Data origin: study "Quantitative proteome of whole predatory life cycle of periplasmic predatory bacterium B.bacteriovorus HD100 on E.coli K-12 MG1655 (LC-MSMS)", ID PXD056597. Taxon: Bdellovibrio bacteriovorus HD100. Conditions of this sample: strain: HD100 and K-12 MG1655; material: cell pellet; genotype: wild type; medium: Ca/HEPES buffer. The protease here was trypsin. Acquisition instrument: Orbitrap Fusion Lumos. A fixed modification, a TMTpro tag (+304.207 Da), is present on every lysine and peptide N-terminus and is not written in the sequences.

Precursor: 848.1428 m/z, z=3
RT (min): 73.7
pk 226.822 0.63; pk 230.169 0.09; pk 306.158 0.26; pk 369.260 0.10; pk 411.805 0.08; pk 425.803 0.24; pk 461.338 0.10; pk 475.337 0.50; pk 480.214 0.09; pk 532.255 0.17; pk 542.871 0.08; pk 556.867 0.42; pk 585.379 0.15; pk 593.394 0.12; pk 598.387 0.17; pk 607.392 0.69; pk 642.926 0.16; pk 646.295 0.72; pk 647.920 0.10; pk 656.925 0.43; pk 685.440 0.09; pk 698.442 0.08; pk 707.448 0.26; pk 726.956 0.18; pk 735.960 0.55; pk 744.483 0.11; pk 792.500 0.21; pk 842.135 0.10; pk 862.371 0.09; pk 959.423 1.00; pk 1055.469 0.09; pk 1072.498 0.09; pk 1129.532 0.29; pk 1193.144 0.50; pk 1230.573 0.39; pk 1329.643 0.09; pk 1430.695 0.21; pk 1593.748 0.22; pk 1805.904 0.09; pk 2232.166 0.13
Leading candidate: KLVYTVTGLPTDNPEMR
Est. probability: 99%
Modifications: only the fixed ones; Error: -2.2 ppm; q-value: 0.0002; Taxon: Bdellovibrio bacteriovorus; Observed mass: 2541.407 Da
Peaks accounted for:
- 306.158: y(2)
- 369.260: b(1)^2
- 425.803: b(2)^2
- 475.337: b(3)^2
- 480.214: y(8)^2
- 532.255: y(4)
- 556.867: b(4)^2
- 598.387: b(5)-18^2
- 607.392: b(5)^2
- 646.295: y(5)
- 647.920: b(6)-18^2
- 656.925: b(6)^2
- 698.442: b(7)-18^2
- 707.448: b(7)^2
- 726.956: b(8)-18^2
- 735.960: b(8)^2
- 792.500: b(9)^2
- 842.135: precursor-18^3
- 862.371: y(7)
- 959.423: y(8)
- 1055.469: y(9)-17
- 1072.498: y(9)
- 1129.532: y(10)
- 1230.573: y(11)
- 1329.643: y(12)
- 1430.695: y(13)
- 1593.748: y(14)
- 1805.904: y(16)